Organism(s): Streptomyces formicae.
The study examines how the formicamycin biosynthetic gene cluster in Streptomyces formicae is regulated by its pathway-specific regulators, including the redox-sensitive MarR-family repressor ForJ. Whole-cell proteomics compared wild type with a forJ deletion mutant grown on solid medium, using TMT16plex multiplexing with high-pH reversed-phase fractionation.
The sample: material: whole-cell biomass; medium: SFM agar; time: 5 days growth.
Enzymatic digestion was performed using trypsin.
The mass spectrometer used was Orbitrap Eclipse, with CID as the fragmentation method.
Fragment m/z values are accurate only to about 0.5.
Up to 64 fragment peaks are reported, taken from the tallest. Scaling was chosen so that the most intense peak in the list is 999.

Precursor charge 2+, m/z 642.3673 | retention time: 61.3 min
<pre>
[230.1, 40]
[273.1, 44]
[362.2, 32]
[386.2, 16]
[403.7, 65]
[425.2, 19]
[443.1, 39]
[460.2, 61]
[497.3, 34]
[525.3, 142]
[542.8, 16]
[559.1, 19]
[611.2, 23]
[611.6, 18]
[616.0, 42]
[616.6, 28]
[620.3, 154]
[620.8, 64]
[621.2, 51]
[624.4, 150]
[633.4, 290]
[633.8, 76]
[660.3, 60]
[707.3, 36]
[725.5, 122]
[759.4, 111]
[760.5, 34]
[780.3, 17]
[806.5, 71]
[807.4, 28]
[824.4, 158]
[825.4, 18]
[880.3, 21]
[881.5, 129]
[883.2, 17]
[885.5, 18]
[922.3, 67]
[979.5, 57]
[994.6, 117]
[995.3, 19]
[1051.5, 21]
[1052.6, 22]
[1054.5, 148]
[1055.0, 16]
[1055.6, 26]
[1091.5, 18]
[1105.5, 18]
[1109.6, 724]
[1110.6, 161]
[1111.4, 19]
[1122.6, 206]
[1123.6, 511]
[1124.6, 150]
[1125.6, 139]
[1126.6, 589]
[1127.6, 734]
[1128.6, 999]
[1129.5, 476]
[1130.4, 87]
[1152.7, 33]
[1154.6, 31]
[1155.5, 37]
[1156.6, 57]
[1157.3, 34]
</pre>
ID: [+304.2071]-GYVTVGLDR (prob. 99%)
Modifications: a TMTpro tag on the N-terminus
Formula: C51[13C]7H95N13[15N]2O17
Monoisotopic mass: 1282.7206 Da
Precursor mass error: -0.4 ppm
Share of listed intensity explained: 33%
Bonds covered: 8 of 8
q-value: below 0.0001
Species: Streptomyces formicae
Observed mass: 1282.720 Da
Residues whose order the peaks leave open: none
Fragment ions:
m/z 1109.6: b8
m/z 633.4: precursor-H2O^2+
m/z 1110.6: b8 iso1
m/z 824.4: b5
m/z 624.4: b3
m/z 525.3: b2
m/z 881.5: b6
m/z 725.5: b4
m/z 994.6: b7
m/z 759.4: y7
m/z 806.5: b5-H2O
m/z 460.2: y4
m/z 660.3: y6
m/z 273.1: y2-NH3
m/z 443.1: y4-NH3
m/z 707.3: b4-H2O
m/z 760.5: y7 iso1
m/z 497.3: a2
m/z 362.2: b1
m/z 807.4: b5-H2O iso1
m/z 825.4: b5 iso1